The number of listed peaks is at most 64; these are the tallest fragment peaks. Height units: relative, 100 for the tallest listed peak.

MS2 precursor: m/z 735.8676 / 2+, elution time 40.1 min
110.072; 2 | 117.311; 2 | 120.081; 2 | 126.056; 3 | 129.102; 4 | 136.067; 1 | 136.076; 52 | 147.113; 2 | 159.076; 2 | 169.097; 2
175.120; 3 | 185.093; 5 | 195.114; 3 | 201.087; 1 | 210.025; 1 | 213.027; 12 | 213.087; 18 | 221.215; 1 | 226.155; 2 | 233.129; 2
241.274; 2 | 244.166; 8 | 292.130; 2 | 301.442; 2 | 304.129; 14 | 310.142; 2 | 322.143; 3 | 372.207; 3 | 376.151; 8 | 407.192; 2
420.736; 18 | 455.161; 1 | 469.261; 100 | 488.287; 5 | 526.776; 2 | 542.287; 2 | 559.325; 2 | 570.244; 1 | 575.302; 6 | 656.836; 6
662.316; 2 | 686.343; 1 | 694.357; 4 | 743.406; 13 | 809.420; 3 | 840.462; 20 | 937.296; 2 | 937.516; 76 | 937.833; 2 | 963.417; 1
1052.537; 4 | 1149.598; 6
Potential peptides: {"GTYPDPPPSAPFPK": "99%"}
Chemical formula: C70H99N15O20
Monoisotopic mass: 1469.7191 Da
Precursor mass error: +1.1 ppm
Explained intensity: 87%
Bonds covered: 10 of 13
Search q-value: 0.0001
Observed mass: 1469.721 Da
Stretches of unproven order: G1-T2, P8-S9, P11-F12
Labelled peaks: 120.081 imm(F); 129.102 y1-H2O; 136.076 imm(Y); 147.113 y1; 159.076 b2; 169.097 int. AP; 185.093 int. PS; 195.114 int. PP; 213.087 int. PD; 226.155 y2-H2O; 244.166 y2; 304.129 b3-H2O; 310.142 int. PDP; 322.143 b3; 372.207 y7++; 376.151 int. YPD; 407.192 int. PDPP; 420.736 y8++; 469.261 y9++; 488.287 y4; 526.776 y10++; 559.325 y5; 575.302 y11++; 656.836 y12++; 743.406 y7; 840.462 y8; 937.516 y9; 1052.537 y10; 1149.598 y11

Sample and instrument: Taxonomy: Danio rerio. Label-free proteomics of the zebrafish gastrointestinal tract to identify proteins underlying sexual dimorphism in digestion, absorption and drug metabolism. Experimental condition: material: gastrointestinal tract. Enzyme used for proteolysis: trypsin. Which instrument and fragmentation? Q Exactive HF and HCD.